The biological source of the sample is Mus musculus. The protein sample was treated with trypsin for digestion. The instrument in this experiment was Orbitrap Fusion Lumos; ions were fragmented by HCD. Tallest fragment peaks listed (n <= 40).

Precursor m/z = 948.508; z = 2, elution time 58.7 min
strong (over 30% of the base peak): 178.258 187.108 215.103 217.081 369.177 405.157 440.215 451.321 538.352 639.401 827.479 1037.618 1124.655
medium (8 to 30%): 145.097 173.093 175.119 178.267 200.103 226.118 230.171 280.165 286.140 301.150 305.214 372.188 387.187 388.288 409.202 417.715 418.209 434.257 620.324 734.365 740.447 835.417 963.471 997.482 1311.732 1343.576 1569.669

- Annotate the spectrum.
  int(AT-CO) = 145.10, int(AT) = 173.09, a2+ = 187.11, int(AQ) = 200.10, b2+ = 215.10, b3+ = 286.14, int(TAQ) = 301.15, intact tag = 305.21, b4-H2O+ = 369.18, int(ATAQ) = 372.19, b4+ = 387.19, b5-H2O+ = 440.22, y1+ = 451.32, y2+ = 538.35, y3+ = 639.40, y4+ = 740.45, y5+ = 827.48, y7+ = 1037.62, y8+ = 1124.66

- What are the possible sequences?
  DVATAQWSPLSTTSK[+304.2071]
Certainty: 99%